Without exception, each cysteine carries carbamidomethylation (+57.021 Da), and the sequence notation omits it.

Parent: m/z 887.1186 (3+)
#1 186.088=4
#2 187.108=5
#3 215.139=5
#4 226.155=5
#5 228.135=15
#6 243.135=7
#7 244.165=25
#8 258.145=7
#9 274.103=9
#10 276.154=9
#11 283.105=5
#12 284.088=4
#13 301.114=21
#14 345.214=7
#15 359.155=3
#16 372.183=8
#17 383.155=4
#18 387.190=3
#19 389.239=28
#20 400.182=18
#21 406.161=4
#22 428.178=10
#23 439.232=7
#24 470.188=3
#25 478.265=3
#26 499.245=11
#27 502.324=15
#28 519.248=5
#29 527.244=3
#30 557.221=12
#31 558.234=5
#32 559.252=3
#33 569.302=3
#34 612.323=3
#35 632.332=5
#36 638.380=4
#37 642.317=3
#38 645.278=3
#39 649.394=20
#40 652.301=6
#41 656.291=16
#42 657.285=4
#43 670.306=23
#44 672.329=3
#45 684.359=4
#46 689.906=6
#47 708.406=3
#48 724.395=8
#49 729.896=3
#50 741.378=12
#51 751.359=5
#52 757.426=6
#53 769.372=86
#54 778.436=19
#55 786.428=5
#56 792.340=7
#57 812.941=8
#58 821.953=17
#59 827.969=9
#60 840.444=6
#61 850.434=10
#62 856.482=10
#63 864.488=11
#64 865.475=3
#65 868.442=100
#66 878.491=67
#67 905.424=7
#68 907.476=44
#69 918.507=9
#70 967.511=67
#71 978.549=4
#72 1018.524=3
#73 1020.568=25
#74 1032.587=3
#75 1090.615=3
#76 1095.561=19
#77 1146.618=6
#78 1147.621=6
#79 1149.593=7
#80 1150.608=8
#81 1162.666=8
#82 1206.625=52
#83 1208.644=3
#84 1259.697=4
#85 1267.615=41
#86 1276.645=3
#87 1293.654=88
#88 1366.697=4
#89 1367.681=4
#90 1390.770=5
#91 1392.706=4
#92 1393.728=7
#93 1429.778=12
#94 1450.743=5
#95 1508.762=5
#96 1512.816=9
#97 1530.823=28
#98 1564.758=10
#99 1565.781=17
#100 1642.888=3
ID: VPSGGEEIVVQGDVSGEIEEFILEK
Posterior probability: 98%
Competing matches: none
Modifications: none
Monoisotopic mass: 2658.3276 Da
Intensity explained: 64%
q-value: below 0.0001
Taxon: Sordaria macrospora
Measured neutral mass: 2658.334 Da
Order not shown by the fragments: V1-E6, G12-D13, E24-K25
Annotation:
276.154	y2
389.239	y3
502.324	y4
649.394	y5
778.436	y6
907.476	y7
1020.568	y8
1149.593	y9
1206.625	y10
1293.654	y11
1392.706	y12
1564.758	y14
527.244	b6
656.291	b7
769.372	b8
868.442	b9
967.511	b10
1095.561	b11
1267.615	b13
1366.697	b14
258.145	y2-H2O
1276.645	y11-NH3
751.359	b8-H2O
850.434	b9-H2O
741.378	a8
840.444	a9
186.088	int. QG
187.108	int. VS
215.139	int. EI-CO
228.135	int. VQ
243.135	int. EI
274.103	int. SGE
301.114	int. QGD
359.155	int. GDVS
387.190	int. SGEI
400.182	int. VQGD
406.161	int. EEF
428.178	int. PSGGE
519.248	int. IEEF
557.221	int. PSGGEE

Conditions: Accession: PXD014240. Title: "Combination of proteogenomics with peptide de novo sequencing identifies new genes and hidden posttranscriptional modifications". Species sampled: Sordaria macrospora. enzyme=trypsin.